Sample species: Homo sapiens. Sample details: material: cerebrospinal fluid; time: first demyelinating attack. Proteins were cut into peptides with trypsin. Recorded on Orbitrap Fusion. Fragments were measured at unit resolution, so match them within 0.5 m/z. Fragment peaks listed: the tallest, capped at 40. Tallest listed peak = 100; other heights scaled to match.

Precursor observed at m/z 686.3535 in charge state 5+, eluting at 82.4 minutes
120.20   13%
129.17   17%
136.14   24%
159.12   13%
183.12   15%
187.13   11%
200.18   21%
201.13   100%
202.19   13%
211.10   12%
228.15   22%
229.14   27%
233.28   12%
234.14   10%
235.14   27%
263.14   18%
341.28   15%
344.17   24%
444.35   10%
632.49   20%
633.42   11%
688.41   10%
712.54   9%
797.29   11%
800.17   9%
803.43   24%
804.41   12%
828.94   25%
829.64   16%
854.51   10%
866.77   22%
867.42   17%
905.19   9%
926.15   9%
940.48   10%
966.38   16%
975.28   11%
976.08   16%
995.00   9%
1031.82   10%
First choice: DLDFINLLSFDFHGSWEKPLITGHNSPLSK (high)
Modified residues: none | Calculated mass: 3426.7248 Da | From protein: Chitinase-3-like protein 2 (CHI3L2, Q15782) | Precursor neutral mass: 3426.731 Da
Ions assigned:
120.20   13% = imm F
129.17   17% = y1-H2O
136.14   24% = unassigned
159.12   13% = imm W
183.12   15% = unassigned
187.13   11% = unassigned
200.18   21% = unassigned
201.13   100% = a2
202.19   13% = unassigned
211.10   12% = b2-H2O
228.15   22% = unassigned
229.14   27% = b2
233.28   12% = unassigned
234.14   10% = unassigned
235.14   27% = unassigned
263.14   18% = unassigned
341.28   15% = unassigned
344.17   24% = b3
444.35   10% = y4
632.49   20% = y12++
633.42   11% = unassigned
688.41   10% = unassigned
712.54   9% = y19+++
797.29   11% = unassigned
800.17   9% = unassigned
803.43   24% = a7
804.41   12% = unassigned
828.94   25% = y22+++
829.64   16% = unassigned
854.51   10% = unassigned
866.77   22% = y23+++
867.42   17% = unassigned
905.19   9% = unassigned
926.15   9% = y17++
940.48   10% = y9
966.38   16% = unassigned
975.28   11% = unassigned
976.08   16% = unassigned
995.00   9% = y18++
1031.82   10% = unassigned